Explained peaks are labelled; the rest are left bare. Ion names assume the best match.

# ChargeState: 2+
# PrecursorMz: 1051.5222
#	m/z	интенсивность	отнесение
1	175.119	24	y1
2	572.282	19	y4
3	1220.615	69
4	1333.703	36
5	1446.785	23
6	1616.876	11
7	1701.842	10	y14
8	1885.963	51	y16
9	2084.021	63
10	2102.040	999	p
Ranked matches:
- SELAPEINEALIVEFYSR and a sodium ion in place of a proton (+21.982 Da), position not fixed by the fragments 40%
Neutral mass: 2101.030 Da

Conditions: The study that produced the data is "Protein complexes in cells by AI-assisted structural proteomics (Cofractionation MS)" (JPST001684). The sample was prepared from Bacillus subtilis subsp. subtilis str. 168. Experimental condition: strain: 168. Protease for the digest: trypsin. The instrument in this experiment was Q Exactive.